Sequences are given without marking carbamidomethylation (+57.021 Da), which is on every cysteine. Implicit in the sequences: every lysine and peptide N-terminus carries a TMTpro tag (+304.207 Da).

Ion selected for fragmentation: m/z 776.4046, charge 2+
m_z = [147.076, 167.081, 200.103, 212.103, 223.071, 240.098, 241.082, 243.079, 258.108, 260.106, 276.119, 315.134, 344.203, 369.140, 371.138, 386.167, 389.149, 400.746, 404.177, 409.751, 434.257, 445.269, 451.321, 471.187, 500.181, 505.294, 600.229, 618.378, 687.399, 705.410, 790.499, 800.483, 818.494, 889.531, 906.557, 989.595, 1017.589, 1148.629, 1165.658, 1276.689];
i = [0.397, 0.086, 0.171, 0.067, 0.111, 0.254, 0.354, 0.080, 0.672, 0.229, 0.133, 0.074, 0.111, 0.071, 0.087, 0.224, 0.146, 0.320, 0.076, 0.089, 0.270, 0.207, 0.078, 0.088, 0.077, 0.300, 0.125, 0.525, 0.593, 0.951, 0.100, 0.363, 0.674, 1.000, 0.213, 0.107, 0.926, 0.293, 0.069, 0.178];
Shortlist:
1. EALSLAQMQEQ [very strong]
Modified residues: only the fixed ones | Chemical formula: C59[13C]7H111N15[15N]2O23S | Intensity explained: 77% | Cleavages seen: 10 of 10 | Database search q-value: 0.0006 | Source protein: ATPase family AAA domain-containing protein 3A (Atad3a, Q925I1) | Protein positions: 72-82
Identified fragments: y(1) 147.076, y(2) 276.119, y(3) 404.177, b(1) 434.257, b(2) 505.294, b(3) 618.378, b(4) 705.410, b(5) 818.494, b(6) 889.531, b(7) 1017.589, b(8) 1148.629, b(9) 1276.689, y(2)-18 258.108, y(3)-18 386.167, b(4)-18 687.399, b(5)-18 800.483, a(5) 790.499, a(7) 989.595, int. AQ 200.103, int. QM 260.106, int. MQE-18 371.138, int. MQE 389.149

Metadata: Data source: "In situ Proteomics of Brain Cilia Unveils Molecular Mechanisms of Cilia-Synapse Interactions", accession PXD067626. In terms of species, the sample is from Mus musculus. The proteins were cleaved with trypsin. The fragments were produced by HCD.